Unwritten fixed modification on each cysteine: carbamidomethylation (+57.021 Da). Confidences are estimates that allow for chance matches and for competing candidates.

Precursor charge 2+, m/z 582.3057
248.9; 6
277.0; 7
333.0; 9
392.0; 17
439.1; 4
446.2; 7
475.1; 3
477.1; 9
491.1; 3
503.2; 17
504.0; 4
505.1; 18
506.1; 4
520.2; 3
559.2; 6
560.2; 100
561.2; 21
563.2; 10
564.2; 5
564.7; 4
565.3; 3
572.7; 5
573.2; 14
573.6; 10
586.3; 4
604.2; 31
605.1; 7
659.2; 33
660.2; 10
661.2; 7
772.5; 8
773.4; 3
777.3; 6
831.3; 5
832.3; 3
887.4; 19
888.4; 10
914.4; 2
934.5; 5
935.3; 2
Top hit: FEDLVGGLTGR 99%
Formula: C51H82N14O17 | Error: -1.2 ppm | Cleavages seen: 7 of 10 | Neutral mass: 1162.597 Da
Matched peaks:
  333.0 y3
  446.2 y4
  503.2 y5
  560.2 y6
  659.2 y7
  772.5 y8
  887.4 y9
  277.0 b2
  392.0 b3
  505.1 b4
  604.2 b5
  661.2 b6
  831.3 b8
  586.3 b5-H2O
  914.4 b9-H2O
  248.9 a2
  477.1 a4
  573.2 precursor-H2O²⁺
  504.0 y5 13C
  506.1 b4 13C
  561.2 y6 13C
  605.1 b5 13C
  660.2 y7 13C
  773.4 y8 13C
  832.3 b8 13C
  888.4 y9 13C

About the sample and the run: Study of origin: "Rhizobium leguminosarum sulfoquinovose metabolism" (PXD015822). The sample was sourced from Rhizobium cf. leguminosarum. Conditions of this sample: material: whole cell lysate; treatment: sulfoquinovose. Digest: trypsin. The fragmentation method was CID, and the measurements were made on LTQ Orbitrap Elite. MS2 resolution: low (0.5 m/z tolerance).